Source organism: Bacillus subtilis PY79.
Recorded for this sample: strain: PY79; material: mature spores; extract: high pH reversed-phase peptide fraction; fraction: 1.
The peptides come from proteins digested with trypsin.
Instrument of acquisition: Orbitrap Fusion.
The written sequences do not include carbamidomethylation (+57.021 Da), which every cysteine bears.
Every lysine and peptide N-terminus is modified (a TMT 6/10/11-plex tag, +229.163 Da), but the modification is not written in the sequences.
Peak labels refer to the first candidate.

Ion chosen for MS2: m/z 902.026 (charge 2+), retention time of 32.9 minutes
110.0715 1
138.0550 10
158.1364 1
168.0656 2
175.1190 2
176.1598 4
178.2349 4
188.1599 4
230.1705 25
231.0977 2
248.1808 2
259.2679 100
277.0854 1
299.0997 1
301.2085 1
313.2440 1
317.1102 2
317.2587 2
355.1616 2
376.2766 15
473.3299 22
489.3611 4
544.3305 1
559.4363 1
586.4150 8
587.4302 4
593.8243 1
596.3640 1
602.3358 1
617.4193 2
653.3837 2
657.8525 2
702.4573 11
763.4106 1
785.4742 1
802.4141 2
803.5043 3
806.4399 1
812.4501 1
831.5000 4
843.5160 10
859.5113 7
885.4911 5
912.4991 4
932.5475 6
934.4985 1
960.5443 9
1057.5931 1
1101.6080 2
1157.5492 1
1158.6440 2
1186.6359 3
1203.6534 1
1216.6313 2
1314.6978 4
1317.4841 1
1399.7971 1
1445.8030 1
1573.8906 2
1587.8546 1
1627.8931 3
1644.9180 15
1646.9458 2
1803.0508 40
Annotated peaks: tag ion at 230.1705, PEQ internal at 355.1616, y1 at 376.2766, y2 at 489.3611, a1 at 559.4363, b1 at 587.4302, b6^2+ at 593.8243, y3 at 617.4193, b7^2+ at 657.8525, b2 at 702.4573, a3 at 803.5043, b3 at 831.5000, y5 at 843.5160, a4 at 932.5475, b4 at 960.5443, b5 at 1057.5931, y7 at 1101.6080, a6 at 1158.6440, b6 at 1186.6359, y8 at 1216.6313, b7 at 1314.6978, precursor at 1803.0508
Rank 1: KDEEPEQIK
Confidence: 99%
Modifications: only the fixed ones
Elemental formula: C71[13C]12H138N15[15N]3O25
Calculated monoisotopic mass: 1802.0394 Da
Protein: NADH dehydrogenase-like protein YumB (yumB, O05267)
Residues: 248-256